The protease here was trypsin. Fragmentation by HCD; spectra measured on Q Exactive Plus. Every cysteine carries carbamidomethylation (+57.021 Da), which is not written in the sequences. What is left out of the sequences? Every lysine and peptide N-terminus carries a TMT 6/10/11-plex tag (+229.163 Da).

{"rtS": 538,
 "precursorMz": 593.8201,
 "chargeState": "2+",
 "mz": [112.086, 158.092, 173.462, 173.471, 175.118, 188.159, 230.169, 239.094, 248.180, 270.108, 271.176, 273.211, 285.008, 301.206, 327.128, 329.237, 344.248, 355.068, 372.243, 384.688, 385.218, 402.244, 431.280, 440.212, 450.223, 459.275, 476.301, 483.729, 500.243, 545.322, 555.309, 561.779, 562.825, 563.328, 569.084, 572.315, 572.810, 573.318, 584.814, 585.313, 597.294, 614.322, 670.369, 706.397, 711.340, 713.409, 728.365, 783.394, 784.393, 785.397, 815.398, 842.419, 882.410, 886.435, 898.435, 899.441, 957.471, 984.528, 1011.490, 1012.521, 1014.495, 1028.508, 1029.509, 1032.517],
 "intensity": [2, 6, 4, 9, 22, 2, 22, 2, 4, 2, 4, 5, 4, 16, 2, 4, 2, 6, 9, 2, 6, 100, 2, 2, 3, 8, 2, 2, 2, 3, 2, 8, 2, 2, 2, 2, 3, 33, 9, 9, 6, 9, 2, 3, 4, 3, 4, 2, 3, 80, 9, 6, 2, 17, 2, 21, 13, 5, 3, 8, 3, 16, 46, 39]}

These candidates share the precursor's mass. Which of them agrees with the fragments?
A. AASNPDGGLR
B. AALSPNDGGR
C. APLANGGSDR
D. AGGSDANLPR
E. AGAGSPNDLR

Choose A, AASNPDGGLR.

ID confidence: very high
Peaks accounted for: imm. R-17 (112.086) | y(1)-17 (158.092) | y(1) (175.118) | tag ion (230.169) | PDG internal (270.108) | y(2)-17 (271.176) | a(1) (273.211) | b(1) (301.206) | NPD internal (327.128) | a(2) (344.248) | b(2) (372.243) | y(4)-17 (385.218) | y(4) (402.244) | a(3) (431.280) | PDGGL internal (440.212) | b(3) (459.275) | y(5)-17 (500.243) | a(4) (545.322) | b(4)-18 (555.309) | b(4) (573.318) | precursor-18^2 (584.814) | precursor-17^2 (585.313) | y(6)-17 (597.294) | y(6) (614.322) | b(5) (670.369) | y(7)-17 (711.340) | y(7) (728.365) | b(6) (785.397) | y(8) (815.398) | b(7) (842.419) | b(8)-17 (882.410) | y(9) (886.435) | b(8) (899.441) | a(9) (984.528) | b(9) (1012.521)